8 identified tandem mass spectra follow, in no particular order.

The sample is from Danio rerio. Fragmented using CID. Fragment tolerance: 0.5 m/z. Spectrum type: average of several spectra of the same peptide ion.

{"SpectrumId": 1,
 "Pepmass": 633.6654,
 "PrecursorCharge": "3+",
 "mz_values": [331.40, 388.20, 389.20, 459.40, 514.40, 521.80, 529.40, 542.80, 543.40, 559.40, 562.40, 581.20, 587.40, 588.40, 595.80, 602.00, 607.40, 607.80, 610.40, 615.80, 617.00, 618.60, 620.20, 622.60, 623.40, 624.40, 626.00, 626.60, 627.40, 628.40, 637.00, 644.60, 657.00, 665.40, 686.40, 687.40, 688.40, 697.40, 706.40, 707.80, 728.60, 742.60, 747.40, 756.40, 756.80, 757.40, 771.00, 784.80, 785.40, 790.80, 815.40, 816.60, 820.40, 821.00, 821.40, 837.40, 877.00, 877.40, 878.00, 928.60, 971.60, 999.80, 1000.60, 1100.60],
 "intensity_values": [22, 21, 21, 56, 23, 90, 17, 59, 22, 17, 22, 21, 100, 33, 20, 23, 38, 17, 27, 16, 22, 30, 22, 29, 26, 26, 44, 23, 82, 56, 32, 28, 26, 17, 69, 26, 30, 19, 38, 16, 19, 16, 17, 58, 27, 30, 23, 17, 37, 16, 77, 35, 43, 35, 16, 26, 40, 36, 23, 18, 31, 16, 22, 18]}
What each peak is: y3 = 331.40; y4 = 388.20; y5 = 459.40; y6 = 587.40; y9 = 928.60; y12++ = 637.00; b6 = 627.40; b9 = 971.60; b10++ = 542.80; b11++ = 607.40; b12++ = 657.00; b14++ = 756.40; b15++ = 784.80; b16++ = 820.40; b17++ = 877.00; b6-NH3 = 610.40; b7-NH3 = 697.40; y7 or y13++ = 686.40; y8 or y15++ = 815.40; y6 isotope = 588.40
Hits:
- AQAQEVSEQLEVQAGALK [fairly confident, 90%]
Mods: none | Formula: C80H135N23O30 | Protein's organism: Danio rerio

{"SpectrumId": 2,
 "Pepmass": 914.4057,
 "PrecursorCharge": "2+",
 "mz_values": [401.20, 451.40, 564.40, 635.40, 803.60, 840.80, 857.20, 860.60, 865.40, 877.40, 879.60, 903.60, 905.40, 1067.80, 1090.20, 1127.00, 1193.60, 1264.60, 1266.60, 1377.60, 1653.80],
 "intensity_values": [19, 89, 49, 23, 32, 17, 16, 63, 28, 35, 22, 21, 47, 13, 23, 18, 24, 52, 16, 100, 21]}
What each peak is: y3 = 451.40; y4 = 564.40; y5 = 635.40; y7 = 803.60; y8 = 860.60; b4 = 401.20; b11 = 1193.60; b12 = 1264.60; b13 = 1377.60; b15 = 1653.80; prec-H2O++ = 905.40
Hits:
- (ac)-GDGEMEC(cam)FGPAAIYLR [fairly confident, 90%]
Mods: acetylation on the N-terminus and carbamidomethylation on C7 | Formula: C79H118N20O26S2

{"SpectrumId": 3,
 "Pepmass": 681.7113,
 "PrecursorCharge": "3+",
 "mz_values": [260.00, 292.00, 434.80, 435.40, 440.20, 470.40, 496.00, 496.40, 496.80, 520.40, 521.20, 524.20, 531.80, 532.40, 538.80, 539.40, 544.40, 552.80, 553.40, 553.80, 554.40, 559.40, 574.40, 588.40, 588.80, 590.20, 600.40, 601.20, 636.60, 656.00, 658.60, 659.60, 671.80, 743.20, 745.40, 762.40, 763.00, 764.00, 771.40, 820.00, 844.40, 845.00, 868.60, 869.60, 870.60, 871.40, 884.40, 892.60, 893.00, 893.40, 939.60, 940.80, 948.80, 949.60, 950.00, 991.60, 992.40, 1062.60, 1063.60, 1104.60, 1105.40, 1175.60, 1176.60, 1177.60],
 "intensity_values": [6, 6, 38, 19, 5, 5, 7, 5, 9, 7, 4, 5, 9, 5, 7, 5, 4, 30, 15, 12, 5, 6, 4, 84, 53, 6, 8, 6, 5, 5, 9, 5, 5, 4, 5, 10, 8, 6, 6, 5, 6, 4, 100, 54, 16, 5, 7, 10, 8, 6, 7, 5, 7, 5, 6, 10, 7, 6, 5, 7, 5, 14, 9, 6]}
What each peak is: y5 = 559.40; y6 = 658.60; y8 = 868.60; y8++ = 434.80; y9 = 939.60; y9++ = 470.40; y14++ = 762.40; y15++ = 820.00; b4 = 520.40; b6 = 745.40; b7 = 844.40; b8 = 991.60; b9 = 1104.60; b9++ = 552.80; b10 = 1175.60; b10++ = 588.40; b16++ = 892.60; y8 isotope = 869.60; b8 isotope = 992.40; b9 isotope = 1105.40; b10 isotope = 1176.60
Hits:
- IYQDPQVM(ox)LAPLVDIALK [confident, 99%]
Mods: oxidation on M8 | Formula: C94H155N21O27S

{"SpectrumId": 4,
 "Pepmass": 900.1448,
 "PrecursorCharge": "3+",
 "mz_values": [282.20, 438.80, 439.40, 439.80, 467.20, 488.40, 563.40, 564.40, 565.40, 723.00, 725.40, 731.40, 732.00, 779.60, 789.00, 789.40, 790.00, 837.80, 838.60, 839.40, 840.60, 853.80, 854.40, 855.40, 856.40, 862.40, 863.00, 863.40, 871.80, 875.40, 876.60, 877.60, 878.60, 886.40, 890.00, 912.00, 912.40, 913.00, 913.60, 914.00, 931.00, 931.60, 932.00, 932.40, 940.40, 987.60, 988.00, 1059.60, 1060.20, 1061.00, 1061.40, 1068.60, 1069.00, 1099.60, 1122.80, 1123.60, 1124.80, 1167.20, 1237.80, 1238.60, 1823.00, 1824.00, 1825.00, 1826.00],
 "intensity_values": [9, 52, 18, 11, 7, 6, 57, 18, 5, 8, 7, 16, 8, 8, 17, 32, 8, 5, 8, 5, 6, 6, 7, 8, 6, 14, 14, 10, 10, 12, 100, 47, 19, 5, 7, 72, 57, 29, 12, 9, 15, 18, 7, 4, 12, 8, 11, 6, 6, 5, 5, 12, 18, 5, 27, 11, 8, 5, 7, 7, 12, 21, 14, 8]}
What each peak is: y5 = 563.40; y7 = 779.60; y8 = 876.60; y8++ = 438.80; y9++ = 488.40; y13++ = 731.40; y17++ = 931.00; y18++ = 988.00; b9 = 838.60; b13 = 1237.80; b17++ = 862.40; b18 = 1823.00; b18++ = 912.00; b21++ = 1069.00; b17-H2O++ = 853.80; b21-H2O++ = 1059.60; y5++ or b4-NH3 = 282.20; y14++ or b16++ = 789.00; y10 or b12 = 1122.80; y5 isotope = 564.40; b9 isotope = 839.40; y8 isotope = 877.60
Hits:
- AIGGVIDVIGNIDPNQFVPSEPPPPR [fairly confident, 90%]
Mods: none | Formula: C122H192N32O37

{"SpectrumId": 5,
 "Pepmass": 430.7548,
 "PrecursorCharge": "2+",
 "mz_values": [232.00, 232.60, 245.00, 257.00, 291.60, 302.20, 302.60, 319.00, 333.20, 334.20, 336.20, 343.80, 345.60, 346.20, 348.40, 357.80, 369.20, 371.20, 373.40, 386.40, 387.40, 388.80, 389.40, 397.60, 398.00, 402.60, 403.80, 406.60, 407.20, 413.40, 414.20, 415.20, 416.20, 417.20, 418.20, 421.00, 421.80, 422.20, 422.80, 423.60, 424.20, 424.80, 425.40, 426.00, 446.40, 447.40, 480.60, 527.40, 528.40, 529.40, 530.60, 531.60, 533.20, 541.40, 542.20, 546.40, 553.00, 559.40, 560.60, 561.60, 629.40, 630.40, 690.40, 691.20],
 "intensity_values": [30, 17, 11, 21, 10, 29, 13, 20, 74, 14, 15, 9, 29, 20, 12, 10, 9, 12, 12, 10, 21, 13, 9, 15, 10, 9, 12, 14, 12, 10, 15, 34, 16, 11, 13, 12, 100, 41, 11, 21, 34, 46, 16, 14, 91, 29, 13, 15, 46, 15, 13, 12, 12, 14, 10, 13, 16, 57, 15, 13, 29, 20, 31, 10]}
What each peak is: y3 = 333.20; y4 = 446.40; y5 = 559.40; y6 = 690.40; b3 = 302.20; b4 = 415.20; b5 = 528.40; b6 = 629.40; y5-H2O = 541.40; prec-H2O++ = 421.80; y4 isotope = 447.40; b5 isotope = 529.40; y5 isotope = 560.60
Hits:
- GLMLLTGR [confident, 99%]
Mods: none | Formula: C37H69N11O10S

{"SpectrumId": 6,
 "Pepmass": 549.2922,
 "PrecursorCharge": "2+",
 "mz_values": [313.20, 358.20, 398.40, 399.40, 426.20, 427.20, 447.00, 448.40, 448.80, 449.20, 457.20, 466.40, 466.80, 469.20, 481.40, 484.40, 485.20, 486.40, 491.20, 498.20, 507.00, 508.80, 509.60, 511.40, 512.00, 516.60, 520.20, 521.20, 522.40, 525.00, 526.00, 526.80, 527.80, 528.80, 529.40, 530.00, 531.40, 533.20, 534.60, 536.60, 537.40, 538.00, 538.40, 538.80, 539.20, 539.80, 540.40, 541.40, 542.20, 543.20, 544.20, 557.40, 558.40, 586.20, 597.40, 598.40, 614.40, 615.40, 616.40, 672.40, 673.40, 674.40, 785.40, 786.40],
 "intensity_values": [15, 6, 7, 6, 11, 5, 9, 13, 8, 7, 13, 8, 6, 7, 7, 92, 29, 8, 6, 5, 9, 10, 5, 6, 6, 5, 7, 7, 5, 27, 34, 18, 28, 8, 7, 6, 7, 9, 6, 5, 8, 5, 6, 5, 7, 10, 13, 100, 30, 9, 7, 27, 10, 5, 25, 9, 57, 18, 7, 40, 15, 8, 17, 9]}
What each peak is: y4 = 484.40; y5 = 541.40; y6 = 672.40; y7 = 785.40; b3 = 313.20; b4 = 426.20; b5 = 557.40; b6 = 614.40; y4-H2O = 466.40; b6-NH3 = 597.40; a4 = 398.40; y4 isotope = 485.20; b5 isotope = 558.40; b6-NH3 isotope = 598.40; b6 isotope = 615.40; y6 isotope = 673.40; y7 isotope = 786.40
Hits:
- IAQIMGPPDR [confident, 99%]
Mods: none | Formula: C47H80N14O14S

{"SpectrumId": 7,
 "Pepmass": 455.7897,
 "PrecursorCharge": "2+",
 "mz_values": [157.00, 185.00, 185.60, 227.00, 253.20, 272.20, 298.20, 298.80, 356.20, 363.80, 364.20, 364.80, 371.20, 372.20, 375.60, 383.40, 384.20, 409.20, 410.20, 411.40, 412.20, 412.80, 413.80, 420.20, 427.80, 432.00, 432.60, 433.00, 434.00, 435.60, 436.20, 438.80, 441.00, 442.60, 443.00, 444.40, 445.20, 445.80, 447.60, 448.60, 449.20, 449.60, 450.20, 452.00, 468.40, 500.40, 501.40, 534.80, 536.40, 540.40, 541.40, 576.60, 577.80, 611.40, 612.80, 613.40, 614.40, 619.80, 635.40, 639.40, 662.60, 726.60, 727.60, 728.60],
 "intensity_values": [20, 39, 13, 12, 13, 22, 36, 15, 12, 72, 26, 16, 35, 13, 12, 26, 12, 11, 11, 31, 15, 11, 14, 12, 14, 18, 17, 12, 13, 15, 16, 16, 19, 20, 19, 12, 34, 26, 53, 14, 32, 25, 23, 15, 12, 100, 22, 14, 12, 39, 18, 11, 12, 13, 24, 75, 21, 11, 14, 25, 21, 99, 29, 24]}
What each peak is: y2 = 272.20; y3 = 371.20; y4 = 500.40; y5 = 613.40; y6 = 726.60; y6++ = 363.80; b2 = 185.00; b3 = 298.20; b4 = 411.40; b5 = 540.40; b6 = 639.40; y4 isotope = 501.40; b5 isotope = 541.40; y5 isotope = 614.40; y6 isotope = 727.60
Hits:
- AILLEVPR [confident, 99%]
Mods: none | Formula: C42H75N11O11

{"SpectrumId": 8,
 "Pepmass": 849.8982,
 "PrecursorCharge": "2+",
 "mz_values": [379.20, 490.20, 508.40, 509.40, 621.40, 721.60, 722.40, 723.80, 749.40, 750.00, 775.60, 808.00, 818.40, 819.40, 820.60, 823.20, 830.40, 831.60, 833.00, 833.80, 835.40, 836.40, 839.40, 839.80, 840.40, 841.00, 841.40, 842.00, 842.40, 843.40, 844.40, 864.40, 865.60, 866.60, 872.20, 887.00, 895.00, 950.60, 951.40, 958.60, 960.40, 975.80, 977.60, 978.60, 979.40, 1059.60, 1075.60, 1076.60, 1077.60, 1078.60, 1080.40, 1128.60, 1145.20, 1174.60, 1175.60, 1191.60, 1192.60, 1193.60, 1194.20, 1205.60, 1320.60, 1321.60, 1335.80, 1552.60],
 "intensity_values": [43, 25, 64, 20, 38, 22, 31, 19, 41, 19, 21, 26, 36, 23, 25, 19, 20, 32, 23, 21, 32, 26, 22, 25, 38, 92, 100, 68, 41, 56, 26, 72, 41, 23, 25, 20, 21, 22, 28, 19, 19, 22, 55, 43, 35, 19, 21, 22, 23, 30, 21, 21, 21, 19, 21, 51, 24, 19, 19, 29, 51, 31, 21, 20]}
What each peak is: y3 = 379.20; y4 = 508.40; y5 = 621.40; y6 = 749.40; y7 = 864.40; y8 = 977.60; y9 = 1076.60; y10 = 1205.60; b6 = 722.40; b7 = 835.40; b9 = 1078.60; b10 = 1191.60; b11 = 1320.60; b13 = 1552.60; y4-H2O = 490.20; y9-NH3 = 1059.60; b7-NH3 = 818.40; b10-NH3 = 1174.60; prec-H2O++ = 841.00; y4 isotope = 509.40; b7-NH3 isotope = 819.40; y7 isotope = 865.60; y8 isotope = 978.60; b10 isotope = 1192.60; b11 isotope = 1321.60
Hits:
- NSYEEVLDQLETMK [confident, 99%]
Mods: none | Formula: C72H115N17O28S